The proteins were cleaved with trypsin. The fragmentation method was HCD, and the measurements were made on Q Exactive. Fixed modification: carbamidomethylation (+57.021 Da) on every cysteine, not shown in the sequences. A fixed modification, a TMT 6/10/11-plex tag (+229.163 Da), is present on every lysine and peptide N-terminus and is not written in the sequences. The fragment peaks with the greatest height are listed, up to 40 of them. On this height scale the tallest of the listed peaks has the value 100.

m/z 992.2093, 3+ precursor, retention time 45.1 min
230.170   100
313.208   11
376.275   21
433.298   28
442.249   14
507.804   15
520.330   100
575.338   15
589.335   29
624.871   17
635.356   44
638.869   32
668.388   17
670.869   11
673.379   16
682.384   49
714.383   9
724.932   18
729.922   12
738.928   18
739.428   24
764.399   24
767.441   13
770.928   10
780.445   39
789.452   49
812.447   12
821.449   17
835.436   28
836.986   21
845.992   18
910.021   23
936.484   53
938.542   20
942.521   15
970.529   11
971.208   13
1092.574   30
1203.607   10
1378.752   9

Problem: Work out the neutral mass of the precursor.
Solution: Take the m/z, subtract 1.00728, multiply what remains by 3, and you get 2973.606 Da.

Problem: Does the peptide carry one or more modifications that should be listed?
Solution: Yes; oxidation on M1.

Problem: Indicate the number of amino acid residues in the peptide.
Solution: Its length is 21 residues.

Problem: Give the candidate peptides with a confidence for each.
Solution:
1) M(+15.99)EQSKYVSLTIQGVTAEDSGK | high

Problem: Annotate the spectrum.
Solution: 230.17 -> cleaved tag, 376.28 -> y1, 433.30 -> y2, 442.25 -> b2-CH4SO, 520.33 -> y3, 635.36 -> y4, 670.87 -> b7++, 714.38 -> b8++, 764.40 -> y5, 770.93 -> b9++, 812.45 -> b10-H2O++, 821.45 -> b10++, 835.44 -> y6, 936.48 -> y7, 970.53 -> b13++, 1092.57 -> y9, 1203.61 -> y10-NH3

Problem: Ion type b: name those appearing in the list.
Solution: b7, b8, b9, b10 and b13.

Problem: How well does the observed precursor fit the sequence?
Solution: Calculated m/z 992.2052 implies an error of +4.1 ppm.

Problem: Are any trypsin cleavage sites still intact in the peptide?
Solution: missed=1; after K5.